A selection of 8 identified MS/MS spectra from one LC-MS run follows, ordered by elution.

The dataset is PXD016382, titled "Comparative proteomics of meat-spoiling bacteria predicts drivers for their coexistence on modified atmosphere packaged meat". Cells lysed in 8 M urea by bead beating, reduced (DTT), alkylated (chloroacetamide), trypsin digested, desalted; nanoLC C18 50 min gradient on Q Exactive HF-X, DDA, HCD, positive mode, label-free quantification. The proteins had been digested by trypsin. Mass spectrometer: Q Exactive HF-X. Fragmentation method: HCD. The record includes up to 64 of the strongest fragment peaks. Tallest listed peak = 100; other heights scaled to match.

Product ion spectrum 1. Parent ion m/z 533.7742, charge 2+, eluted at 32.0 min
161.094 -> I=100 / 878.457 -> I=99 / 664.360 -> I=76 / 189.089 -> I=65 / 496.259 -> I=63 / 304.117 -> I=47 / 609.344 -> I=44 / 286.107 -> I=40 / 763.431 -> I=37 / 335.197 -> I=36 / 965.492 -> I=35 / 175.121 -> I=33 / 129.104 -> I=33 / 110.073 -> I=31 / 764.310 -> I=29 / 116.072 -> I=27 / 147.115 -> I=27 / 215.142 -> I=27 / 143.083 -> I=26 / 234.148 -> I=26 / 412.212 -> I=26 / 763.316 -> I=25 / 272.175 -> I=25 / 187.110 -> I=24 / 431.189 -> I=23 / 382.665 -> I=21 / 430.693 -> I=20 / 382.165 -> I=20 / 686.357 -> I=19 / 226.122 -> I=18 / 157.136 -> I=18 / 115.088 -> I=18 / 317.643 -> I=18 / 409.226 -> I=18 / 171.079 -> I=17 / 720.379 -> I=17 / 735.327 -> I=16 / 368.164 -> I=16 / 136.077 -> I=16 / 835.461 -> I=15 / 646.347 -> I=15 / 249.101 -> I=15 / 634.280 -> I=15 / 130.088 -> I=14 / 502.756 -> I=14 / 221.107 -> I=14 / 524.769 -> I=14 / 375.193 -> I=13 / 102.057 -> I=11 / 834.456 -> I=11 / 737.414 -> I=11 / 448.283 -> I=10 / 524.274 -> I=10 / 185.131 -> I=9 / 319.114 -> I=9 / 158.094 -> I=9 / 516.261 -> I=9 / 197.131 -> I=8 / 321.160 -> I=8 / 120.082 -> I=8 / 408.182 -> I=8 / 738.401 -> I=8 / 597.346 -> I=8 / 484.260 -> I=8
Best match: TSDVESLTSK [secure]
Modified residues: none
Observed mass: 1065.534 Da
Residues whose order the peaks leave open: E5-S6
Labelled peaks: 102.057 = imm(E); 129.104 = y1-18; 130.088 = y1-17; 147.115 = y1; 161.094 = a2; 171.079 = b2-18; 189.089 = b2; 197.131 = int(LT-18); 215.142 = int(LT); 234.148 = y2; 286.107 = b3-18; 304.117 = b3; 335.197 = y3; 448.283 = y4; 524.769 = prec-18^2+; 646.347 = y6-18; 664.360 = y6; 763.431 = y7; 878.457 = y8; 965.492 = y9

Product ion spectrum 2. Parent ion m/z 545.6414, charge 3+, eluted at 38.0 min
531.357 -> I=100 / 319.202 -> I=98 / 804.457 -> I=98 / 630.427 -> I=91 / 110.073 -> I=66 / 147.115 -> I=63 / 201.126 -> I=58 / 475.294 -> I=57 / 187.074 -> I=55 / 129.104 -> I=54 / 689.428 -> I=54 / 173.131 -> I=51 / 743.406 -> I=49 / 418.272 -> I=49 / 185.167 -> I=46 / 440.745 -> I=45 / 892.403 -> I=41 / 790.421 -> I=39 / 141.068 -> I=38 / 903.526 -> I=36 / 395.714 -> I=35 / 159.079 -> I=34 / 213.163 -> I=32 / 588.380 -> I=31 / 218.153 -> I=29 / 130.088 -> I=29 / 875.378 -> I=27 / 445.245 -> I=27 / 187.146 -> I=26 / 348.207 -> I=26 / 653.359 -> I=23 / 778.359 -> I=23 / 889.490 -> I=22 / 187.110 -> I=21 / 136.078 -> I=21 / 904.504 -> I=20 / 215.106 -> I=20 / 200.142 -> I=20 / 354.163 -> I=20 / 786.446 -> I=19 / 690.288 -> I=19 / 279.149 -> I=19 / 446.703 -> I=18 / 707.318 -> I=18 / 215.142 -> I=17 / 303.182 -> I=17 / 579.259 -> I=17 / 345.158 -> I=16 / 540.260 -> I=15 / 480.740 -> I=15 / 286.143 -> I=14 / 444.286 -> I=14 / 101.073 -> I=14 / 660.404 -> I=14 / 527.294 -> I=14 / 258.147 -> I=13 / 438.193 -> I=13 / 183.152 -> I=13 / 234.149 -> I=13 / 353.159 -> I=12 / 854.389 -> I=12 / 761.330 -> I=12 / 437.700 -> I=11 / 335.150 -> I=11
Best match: QSHPEQANIVIVTAK [secure]
Modified residues: none
Observed mass: 1633.902 Da
Residues whose order the peaks leave open: Q1-H3, P4-E5
Labelled peaks: 101.073 = a1; 110.073 = imm(H); 129.104 = y1-18; 130.088 = y1-17; 147.115 = y1; 185.167 = int(IV-28); 200.142 = y2-18; 201.126 = y2-17; 213.163 = int(IV); 218.153 = y2; 319.202 = y3; 335.150 = b3-18; 345.158 = b6-18^2+; 353.159 = b3; 354.163 = b6^2+; 418.272 = y4; 437.700 = b8-18^2+; 438.193 = b8-17^2+; 446.703 = b8^2+; 531.357 = y5; 579.259 = b5; 630.427 = y6; 690.288 = b6-17; 707.318 = b6; 761.330 = b7-17; 778.359 = b7; 875.378 = b8-17; 892.403 = b8

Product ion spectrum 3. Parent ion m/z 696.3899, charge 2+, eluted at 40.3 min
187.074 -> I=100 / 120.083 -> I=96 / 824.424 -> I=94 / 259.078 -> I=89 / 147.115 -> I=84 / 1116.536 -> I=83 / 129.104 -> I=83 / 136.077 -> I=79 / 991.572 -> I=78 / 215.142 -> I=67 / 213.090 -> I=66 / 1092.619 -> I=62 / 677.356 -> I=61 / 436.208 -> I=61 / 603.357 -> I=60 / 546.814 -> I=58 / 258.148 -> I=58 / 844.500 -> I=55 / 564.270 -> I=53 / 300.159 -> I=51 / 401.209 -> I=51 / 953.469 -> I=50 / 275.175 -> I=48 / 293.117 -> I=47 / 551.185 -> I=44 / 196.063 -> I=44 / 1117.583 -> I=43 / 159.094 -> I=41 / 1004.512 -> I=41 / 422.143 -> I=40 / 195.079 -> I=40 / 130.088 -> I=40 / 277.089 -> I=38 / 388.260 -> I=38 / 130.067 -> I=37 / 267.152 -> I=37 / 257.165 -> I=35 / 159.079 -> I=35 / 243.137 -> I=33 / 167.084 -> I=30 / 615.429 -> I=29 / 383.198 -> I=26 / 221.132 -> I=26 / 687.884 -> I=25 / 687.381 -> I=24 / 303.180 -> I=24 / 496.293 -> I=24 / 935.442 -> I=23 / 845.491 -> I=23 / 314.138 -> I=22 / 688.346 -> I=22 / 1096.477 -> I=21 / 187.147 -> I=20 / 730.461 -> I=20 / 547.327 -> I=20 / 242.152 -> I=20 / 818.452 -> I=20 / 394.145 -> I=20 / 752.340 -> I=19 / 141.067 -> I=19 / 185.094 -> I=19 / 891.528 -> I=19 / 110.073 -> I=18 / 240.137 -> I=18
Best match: GELTFNDKVIQK [secure]
Modified residues: none
Observed mass: 1390.765 Da
Residues whose order the peaks leave open: G1-E2, K8-V9
Labelled peaks: 120.083 = imm(F); 129.104 = y1-18; 130.088 = y1-17; 147.115 = y1; 159.079 = a2; 187.074 = b2; 257.165 = y2-18; 258.148 = y2-17; 275.175 = y2; 300.159 = b3; 383.198 = b4-18; 388.260 = y3; 401.209 = b4; 496.293 = y8^2+; 546.814 = y9^2+; 603.357 = y10^2+; 615.429 = y5; 687.381 = prec-18^2+; 687.884 = prec-18^2+ 13C; 730.461 = y6; 844.500 = y7; 991.572 = y8; 1004.512 = b9; 1092.619 = y9
Probably co-isolated: EM(+15.99)YEFIQSSDK/2 at m/z 696.81, with 277.089 = b2; 436.208 = y4; 564.270 = y5; 677.356 = y6; 824.424 = y7; 953.469 = y8; 1116.536 = y9

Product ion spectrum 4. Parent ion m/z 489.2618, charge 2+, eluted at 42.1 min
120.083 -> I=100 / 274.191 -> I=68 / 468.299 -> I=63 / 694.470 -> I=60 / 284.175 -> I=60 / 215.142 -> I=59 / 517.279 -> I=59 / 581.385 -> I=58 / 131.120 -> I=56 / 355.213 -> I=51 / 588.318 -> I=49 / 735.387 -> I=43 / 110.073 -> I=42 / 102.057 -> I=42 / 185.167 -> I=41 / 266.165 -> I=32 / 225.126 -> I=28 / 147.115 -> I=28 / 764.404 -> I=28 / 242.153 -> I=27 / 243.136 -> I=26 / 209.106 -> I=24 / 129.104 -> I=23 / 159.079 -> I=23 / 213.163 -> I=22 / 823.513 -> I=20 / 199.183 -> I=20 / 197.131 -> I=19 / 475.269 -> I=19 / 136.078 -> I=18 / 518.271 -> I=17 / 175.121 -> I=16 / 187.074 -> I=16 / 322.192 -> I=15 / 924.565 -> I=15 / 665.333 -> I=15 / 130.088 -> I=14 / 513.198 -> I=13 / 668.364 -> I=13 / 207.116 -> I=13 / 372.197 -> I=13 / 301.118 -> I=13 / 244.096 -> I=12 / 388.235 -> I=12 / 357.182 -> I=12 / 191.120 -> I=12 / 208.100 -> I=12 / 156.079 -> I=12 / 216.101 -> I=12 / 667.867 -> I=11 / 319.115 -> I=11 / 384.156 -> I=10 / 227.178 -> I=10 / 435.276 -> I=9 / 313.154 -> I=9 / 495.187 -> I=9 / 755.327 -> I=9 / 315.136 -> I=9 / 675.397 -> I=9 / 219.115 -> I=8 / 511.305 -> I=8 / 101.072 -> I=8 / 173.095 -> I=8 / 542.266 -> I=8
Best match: ELFAGADVR [secure]
Modified residues: none
Observed mass: 976.509 Da
Residues whose order the peaks leave open: E1-L2, A6-D7
Labelled peaks: 102.057 = a1; 120.083 = imm(F); 175.121 = y1; 215.142 = a2; 225.126 = b2-18; 243.136 = b2; 244.096 = int(GAD); 274.191 = y2; 315.136 = int(AGAD); 372.197 = b3-18; 517.279 = y5; 518.271 = b5; 588.318 = y6; 735.387 = y7
Probably co-isolated: LQDANTELLLAHK/3 at m/z 489.28, with 147.115 = y1; 242.153 = b2; 284.175 = y2; 355.213 = y3; 357.182 = b3; 468.299 = y4; 542.266 = b5; 581.385 = y5; 694.470 = y6; 823.513 = y7; 924.565 = y8

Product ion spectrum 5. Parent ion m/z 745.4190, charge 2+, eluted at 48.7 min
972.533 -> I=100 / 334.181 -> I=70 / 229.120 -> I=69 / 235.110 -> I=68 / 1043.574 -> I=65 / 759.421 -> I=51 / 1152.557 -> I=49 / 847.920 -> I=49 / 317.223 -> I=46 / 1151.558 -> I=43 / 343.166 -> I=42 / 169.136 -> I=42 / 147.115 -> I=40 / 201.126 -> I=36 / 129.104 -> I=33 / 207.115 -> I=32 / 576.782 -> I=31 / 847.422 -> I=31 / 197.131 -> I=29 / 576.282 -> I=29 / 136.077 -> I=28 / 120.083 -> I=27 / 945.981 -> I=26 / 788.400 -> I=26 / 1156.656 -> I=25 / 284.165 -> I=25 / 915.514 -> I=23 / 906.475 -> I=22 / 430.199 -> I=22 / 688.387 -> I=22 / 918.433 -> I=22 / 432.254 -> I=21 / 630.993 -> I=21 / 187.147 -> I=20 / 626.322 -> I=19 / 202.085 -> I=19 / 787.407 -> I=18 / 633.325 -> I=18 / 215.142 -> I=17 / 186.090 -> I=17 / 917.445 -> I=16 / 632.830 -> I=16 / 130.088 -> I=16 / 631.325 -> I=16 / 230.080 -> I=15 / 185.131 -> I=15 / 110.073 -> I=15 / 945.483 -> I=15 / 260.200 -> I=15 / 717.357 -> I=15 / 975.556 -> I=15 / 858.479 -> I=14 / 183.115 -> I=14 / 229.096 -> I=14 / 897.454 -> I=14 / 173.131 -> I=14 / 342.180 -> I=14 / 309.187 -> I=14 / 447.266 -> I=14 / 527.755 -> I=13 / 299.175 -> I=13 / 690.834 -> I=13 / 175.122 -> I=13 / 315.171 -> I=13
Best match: SFVLAGGVAANSQLR [secure]
Modified residues: none
Observed mass: 1488.823 Da
Residues whose order the peaks leave open: S1-F2, G7-V8, A10-L14
Labelled peaks: 120.083 = imm(F); 175.122 = y1; 186.090 = int(AGG); 207.115 = a2; 235.110 = b2; 299.175 = int(LAGG); 334.181 = b3; 447.266 = b4; 688.387 = y6; 759.421 = y7; 915.514 = y9; 972.533 = y10; 1043.574 = y11; 1156.656 = y12

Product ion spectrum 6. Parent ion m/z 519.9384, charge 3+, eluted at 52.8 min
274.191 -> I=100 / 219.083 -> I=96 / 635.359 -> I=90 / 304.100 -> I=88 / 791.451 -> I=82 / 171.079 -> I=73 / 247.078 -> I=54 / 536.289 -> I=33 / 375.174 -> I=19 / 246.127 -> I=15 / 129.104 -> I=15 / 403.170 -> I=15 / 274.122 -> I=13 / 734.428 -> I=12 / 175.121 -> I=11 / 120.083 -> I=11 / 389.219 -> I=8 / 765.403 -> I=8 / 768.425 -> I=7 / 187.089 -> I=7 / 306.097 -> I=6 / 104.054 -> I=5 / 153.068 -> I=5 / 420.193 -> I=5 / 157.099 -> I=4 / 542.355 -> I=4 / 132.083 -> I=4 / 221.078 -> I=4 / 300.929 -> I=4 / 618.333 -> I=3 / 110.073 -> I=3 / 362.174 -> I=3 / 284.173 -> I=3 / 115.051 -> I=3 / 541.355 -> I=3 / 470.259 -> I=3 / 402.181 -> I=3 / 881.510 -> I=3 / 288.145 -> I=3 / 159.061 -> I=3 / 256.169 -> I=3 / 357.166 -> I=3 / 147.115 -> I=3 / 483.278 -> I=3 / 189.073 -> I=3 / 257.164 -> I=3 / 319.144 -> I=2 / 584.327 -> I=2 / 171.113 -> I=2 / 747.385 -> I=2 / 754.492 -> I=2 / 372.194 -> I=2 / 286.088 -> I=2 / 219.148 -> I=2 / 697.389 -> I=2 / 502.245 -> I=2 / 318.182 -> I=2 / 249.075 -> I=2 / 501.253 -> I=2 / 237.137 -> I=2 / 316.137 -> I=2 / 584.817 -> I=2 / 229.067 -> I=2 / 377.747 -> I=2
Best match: NGFADATIANIWHK [probable]
Modified residues: none
Observed mass: 1556.793 Da
Residues whose order the peaks leave open: N1-F3, D5-T7, N10-I11
Labelled peaks: 110.073 = imm(H); 120.083 = imm(F); 129.104 = y1-18; 147.115 = y1; 284.173 = y2; 319.144 = b3; 470.259 = y3; 584.817 = y10^2+; 697.389 = y5; 768.425 = y6; 881.510 = y7
Probably co-isolated: DMGVVFDVR/2 at m/z 519.26, with 175.121 = y1; 247.078 = b2; 274.191 = y2; 304.100 = b3; 389.219 = y3; 403.170 = b4; 536.289 = y4; 635.359 = y5; 734.428 = y6; 791.451 = y7

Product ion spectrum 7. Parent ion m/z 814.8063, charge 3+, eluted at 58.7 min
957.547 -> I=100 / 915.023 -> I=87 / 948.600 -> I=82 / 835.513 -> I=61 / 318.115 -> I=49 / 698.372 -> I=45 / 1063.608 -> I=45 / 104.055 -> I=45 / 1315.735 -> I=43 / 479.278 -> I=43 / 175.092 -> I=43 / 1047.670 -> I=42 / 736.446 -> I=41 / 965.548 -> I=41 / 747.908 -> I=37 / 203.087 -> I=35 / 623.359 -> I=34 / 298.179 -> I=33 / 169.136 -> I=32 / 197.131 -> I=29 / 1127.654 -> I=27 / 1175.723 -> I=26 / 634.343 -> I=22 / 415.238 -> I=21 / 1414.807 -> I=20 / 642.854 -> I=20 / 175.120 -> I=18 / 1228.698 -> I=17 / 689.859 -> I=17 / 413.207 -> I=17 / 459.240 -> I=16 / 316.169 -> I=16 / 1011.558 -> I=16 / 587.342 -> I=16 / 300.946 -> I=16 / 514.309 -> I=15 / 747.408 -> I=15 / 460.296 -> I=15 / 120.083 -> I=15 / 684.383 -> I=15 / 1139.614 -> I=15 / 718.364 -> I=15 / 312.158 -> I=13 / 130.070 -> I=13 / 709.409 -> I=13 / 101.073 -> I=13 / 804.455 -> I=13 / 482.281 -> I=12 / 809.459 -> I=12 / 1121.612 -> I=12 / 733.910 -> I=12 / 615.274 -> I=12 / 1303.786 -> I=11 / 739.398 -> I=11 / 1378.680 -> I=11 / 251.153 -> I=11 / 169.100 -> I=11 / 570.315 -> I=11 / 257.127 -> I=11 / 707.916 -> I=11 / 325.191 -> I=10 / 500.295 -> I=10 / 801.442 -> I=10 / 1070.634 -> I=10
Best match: (-17.03)-QPLHKPMPVQQQVIVLYALTR [secure]
Modified residues: cyclisation to pyroglutamate on the N-terminus
Observed mass: 2441.397 Da
Residues whose order the peaks leave open: Q1-H4, P6-V9, A18-T20
Labelled peaks: 101.073 = imm(Q); 104.055 = imm(M); 169.136 = int(PV-28); 175.120 = y1; 197.131 = int(PV); 251.153 = int(LH); 257.127 = int(QQ); 325.191 = int(PVQ); 459.240 = b4; 460.296 = y4; 570.315 = b10^2+; 587.342 = b5; 623.359 = y5; 634.343 = b11^2+; 689.859 = b12-17^2+; 698.372 = b12^2+; 707.916 = y12-17^2+; 736.446 = y6; 739.398 = b13-17^2+; 747.908 = b13^2+; 804.455 = b14^2+; 835.513 = y7; 948.600 = y8; 1011.558 = b9; 1047.670 = y9; 1121.612 = b10-18; 1139.614 = b10; 1175.723 = y10; 1303.786 = y11; 1414.807 = y12-17

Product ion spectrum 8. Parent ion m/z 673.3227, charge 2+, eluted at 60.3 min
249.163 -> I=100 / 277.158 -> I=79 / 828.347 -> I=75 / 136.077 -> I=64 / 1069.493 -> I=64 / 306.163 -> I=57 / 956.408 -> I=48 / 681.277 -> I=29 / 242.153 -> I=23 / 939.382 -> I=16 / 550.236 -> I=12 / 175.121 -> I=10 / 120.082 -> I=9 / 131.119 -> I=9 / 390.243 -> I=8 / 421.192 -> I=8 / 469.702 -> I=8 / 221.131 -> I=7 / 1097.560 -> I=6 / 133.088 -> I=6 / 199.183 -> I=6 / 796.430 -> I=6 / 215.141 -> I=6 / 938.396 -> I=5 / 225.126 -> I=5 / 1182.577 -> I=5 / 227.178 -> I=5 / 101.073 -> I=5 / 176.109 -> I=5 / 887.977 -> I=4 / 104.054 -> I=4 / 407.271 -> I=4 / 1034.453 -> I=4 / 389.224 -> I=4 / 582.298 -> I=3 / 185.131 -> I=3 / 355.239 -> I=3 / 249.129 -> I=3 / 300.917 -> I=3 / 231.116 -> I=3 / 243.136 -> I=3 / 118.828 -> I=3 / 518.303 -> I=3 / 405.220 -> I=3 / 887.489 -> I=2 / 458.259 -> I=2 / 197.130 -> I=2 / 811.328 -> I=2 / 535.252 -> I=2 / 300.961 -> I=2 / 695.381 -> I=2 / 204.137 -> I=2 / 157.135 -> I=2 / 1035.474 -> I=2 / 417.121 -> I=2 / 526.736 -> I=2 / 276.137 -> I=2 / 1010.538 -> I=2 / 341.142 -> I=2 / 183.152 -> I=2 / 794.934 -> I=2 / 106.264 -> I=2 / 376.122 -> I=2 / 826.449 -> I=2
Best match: YLLQFMEDMR [probable]
Modified residues: none
Observed mass: 1344.631 Da
Residues whose order the peaks leave open: none
Labelled peaks: 101.073 = imm(Q); 104.054 = imm(M); 120.082 = imm(F); 136.077 = imm(Y); 175.121 = y1; 199.183 = int(LL-28); 227.178 = int(LL); 242.153 = int(LQ); 249.163 = a2; 276.137 = int(QF); 277.158 = b2; 306.163 = y2; 341.142 = y5^2+; 355.239 = int(LLQ); 376.122 = int(MED); 389.224 = int(LQF); 390.243 = b3; 421.192 = y3; 469.702 = y7-18^2+; 518.303 = b4; 526.736 = y8-17^2+; 535.252 = y8^2+; 550.236 = y4; 681.277 = y5; 811.328 = y6-17; 828.347 = y6; 938.396 = y7-18; 939.382 = y7-17; 956.408 = y7; 1069.493 = y8; 1182.577 = y9